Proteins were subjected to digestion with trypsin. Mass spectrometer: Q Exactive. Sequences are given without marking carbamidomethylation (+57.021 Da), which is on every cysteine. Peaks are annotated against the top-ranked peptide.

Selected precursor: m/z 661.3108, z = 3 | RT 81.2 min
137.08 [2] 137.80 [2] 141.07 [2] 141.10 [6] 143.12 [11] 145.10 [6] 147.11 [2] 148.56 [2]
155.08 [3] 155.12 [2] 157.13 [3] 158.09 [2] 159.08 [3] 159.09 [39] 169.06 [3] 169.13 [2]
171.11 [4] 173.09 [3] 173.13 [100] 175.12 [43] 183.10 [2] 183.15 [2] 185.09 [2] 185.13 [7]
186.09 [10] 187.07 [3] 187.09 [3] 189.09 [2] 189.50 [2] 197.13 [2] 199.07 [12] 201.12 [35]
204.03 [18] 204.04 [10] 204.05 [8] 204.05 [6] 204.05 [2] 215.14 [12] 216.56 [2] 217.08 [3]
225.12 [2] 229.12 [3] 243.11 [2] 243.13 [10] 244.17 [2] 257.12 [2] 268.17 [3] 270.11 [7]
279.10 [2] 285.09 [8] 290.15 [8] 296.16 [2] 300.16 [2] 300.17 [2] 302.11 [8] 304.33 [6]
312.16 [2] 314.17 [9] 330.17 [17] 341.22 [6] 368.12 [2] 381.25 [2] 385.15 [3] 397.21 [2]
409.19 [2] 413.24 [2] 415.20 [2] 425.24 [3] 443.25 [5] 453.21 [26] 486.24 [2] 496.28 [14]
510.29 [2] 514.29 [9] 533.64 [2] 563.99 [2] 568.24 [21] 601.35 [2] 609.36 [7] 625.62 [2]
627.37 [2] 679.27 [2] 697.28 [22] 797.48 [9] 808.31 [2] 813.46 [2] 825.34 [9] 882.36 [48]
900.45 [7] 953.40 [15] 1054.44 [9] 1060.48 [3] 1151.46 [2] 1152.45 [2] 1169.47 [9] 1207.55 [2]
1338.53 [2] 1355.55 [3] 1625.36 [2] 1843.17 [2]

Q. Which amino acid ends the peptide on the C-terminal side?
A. Residue: arginine (R).

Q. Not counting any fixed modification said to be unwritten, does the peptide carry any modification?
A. No.

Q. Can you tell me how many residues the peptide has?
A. The peptide has 17 residues.

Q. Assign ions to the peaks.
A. 175.12 y1 +R, 290.15 y2 +D, 453.21 y3 +Y, 568.24 y4 +D, 697.28 y5 +E, 825.34 y6 +Q, 882.36 y7 +G, 953.40 y8 +A, 1054.44 y9 +T, 1169.47 y10 +D, 1355.55 y11 +W, 201.12 b2 +TV, 330.17 b3 +E, 443.25 b4 +L, 514.29 b5 +A, 627.37 b6 +L, 813.46 b7 +W, 158.09 y1-NH3, 679.27 y5-H2O, 808.31 y6-NH3, 1151.46 y10-H2O, 1152.45 y10-NH3, 1338.53 y11-NH3, 312.16 b3-H2O, 425.24 b4-H2O, 496.28 b5-H2O, 609.36 b6-H2O, 173.13 a2, 145.10 int(TA-CO), 155.08 int(TA-H2O), 157.13 int(LA-CO), 173.09 int(TA), 185.13 int(LA), 186.09 int(GQ), 189.09 int(DT-CO), 199.07 int(DT-H2O), 215.14 int(EL-CO), 217.08 int(DT), 225.12 int(EL-H2O), 229.12 int(VE), 243.13 int(EL), 257.12 int(AGQ), 279.10 int(DY), 296.16 int(ELA-H2O), 300.17 int(LW), 302.11 int(WD), 314.17 int(ELA), 413.24 int(VELA), 415.20 int(LWD), 486.24 int(ALWD), 159.09 imm(W)

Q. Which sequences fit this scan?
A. TVELALWDTAGQEDYDR
Confidence in the match: secure

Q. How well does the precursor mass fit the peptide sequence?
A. Expected m/z 661.3094; deviation +2.1 ppm.

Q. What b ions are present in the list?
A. b2, b3, b4, b5, b6 and b7.

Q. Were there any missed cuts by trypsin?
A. There are none.